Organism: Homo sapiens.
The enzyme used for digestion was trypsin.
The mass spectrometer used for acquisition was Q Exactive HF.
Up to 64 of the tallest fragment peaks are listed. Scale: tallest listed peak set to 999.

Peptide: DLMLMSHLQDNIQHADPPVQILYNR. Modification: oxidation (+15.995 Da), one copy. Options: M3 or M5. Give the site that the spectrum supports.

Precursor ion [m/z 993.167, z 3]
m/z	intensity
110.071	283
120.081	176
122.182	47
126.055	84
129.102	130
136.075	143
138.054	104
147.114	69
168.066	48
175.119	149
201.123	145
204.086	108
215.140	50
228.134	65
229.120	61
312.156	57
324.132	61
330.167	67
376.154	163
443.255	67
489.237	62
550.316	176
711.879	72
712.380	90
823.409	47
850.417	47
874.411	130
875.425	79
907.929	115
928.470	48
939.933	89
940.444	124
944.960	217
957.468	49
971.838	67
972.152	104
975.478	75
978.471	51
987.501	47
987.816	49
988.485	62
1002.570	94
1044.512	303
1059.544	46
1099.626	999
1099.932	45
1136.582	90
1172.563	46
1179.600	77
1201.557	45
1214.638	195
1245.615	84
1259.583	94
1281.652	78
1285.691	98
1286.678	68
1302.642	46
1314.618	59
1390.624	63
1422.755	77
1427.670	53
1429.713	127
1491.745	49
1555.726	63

A modification at M3 accounts for b3 at 376.154 and b4 at 489.237, whereas one at M5 does not. The residue carrying it is M3: DLM[Oxidation]LMSHLQDNIQHADPPVQILYNR.

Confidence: high
Ion assignments:
175.12 y1
1002.57 y8
1099.63 y9
550.32 y9++
1214.64 y10
1285.69 y11
1422.76 y12
711.88 y12++
1179.60 y20++
229.12 b2
376.15 b3
489.24 b4
1427.67 b12
1555.73 b13
939.93 b16++
312.16 b3-CH4SO
201.12 a2
228.13 NI internal
324.13 HAD internal
110.07 imm H
136.08 imm Y
712.38 y12++ isotope